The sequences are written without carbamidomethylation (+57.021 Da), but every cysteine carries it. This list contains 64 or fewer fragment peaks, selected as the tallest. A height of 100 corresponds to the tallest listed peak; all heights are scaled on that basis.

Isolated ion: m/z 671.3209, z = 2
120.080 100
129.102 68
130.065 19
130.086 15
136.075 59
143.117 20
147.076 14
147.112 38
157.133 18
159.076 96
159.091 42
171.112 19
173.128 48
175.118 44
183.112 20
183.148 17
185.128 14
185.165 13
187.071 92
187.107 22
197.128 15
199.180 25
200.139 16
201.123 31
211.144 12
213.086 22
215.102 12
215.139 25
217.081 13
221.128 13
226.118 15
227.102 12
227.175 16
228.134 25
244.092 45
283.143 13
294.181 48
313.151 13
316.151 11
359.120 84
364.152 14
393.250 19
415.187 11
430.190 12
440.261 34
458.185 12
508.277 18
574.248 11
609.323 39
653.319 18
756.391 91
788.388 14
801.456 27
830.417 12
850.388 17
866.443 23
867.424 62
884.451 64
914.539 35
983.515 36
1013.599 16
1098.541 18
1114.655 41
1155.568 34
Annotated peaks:
ion	m/z
y1+	147.112
y2+	294.181
y3+	393.250
y4+	508.277
y5+	609.323
y6+	756.391
y7+	884.451
y8+	983.515
y9+	1098.541
y10+	1155.568
b2+	187.071
b3+	244.092
b4+	359.120
b5+	458.185
y1-H2O+	129.102
y1-NH3+	130.086
y7-H2O+	866.443
y7-NH3+	867.424
a2+	159.076
a5+	430.190
internal DV-CO	187.107
internal VQ-CO	200.139
internal DV	215.102
internal TD	217.081
internal VQ	228.134
internal TDV	316.151
internal FTD	364.152
F immonium	120.080
Plausible peptides:
#1 DAGDVQFTDVFK (confidence 0.99)
Modifications: none
Elemental formula: C60H88N14O21
Theoretical neutral mass: 1340.6248 Da
Matched intensity: 59%
Bond coverage: 10 of 11

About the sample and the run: Digestion: trypsin. Instrument | Orbitrap Fusion Lumos.